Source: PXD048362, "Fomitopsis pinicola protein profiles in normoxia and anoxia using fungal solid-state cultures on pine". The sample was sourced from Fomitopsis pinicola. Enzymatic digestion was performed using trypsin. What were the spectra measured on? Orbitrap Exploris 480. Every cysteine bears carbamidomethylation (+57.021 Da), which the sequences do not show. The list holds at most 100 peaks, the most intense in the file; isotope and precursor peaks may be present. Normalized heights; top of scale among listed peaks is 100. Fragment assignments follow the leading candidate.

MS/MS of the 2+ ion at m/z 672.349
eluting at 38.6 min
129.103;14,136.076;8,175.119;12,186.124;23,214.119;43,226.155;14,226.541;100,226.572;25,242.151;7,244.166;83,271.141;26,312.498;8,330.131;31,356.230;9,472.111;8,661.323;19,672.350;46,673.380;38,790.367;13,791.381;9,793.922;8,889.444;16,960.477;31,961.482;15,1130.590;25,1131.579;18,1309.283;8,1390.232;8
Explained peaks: y1 +R (175.12) | y7 (661.32) | y8 +E (790.37) | y9 +V (889.44) | y10 +A (960.48) | y12 +GI (1130.59) | b2 +NV (214.12) | b3 +G (271.14) | a2 (186.12) | p++ (672.35) | int(GIA) (242.15) | y10 M+1 (961.48)
Matches:
* NVGIAVEGATDAAR 0.99
Modifications: none; Chemical formula: C55H94N18O21; Explained intensity: 42%; Cleavages seen: 7 of 13; Neutral mass: 1342.683 Da